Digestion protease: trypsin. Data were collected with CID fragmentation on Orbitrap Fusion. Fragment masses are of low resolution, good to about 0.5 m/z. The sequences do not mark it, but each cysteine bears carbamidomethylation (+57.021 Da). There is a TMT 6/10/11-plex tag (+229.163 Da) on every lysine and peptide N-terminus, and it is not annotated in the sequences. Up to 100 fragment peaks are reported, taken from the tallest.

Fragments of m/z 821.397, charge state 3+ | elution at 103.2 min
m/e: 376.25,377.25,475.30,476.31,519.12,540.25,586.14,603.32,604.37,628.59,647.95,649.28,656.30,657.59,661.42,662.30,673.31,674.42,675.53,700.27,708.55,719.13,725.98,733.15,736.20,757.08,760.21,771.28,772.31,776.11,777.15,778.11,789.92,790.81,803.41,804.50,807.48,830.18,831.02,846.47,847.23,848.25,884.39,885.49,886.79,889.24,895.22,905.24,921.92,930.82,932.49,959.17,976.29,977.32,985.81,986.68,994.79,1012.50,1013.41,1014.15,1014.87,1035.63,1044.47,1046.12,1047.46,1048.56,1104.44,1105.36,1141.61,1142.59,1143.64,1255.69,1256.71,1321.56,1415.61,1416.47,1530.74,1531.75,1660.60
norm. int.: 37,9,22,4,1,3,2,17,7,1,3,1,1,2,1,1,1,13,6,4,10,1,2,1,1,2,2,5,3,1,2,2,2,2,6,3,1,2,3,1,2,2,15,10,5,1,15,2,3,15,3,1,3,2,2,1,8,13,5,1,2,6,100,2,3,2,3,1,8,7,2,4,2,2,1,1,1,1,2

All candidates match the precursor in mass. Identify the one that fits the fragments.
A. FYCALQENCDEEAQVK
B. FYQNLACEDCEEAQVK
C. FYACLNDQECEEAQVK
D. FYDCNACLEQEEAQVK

Answer: A
Matched b and y ions stand at 21 for A, 12 for B, 15 for C and 9 for D.

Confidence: secure
Marked peaks: y1 (376.25) | y2 (475.30) | y2 13C (476.31) | b2 (540.25) | y3 (603.32) | y4 (674.42) | y4 13C (675.53) | b3 (700.27) | b9++ (708.55) | y10++ (725.98) | b4 (771.28) | y11++ (789.92) | y5 (803.41) | y5 13C (804.50) | b5 (884.39) | b5 13C (885.49) | b12++ (895.22) | b13++ (930.82) | y6 (932.49) | b14++ (994.79) | b6 (1012.50) | b6 13C (1013.41) | y7 (1047.46) | y7 13C (1048.56) | b7 (1141.61) | b8 (1255.69) | b8 13C (1256.71) | y9 (1321.56) | b9 (1415.61)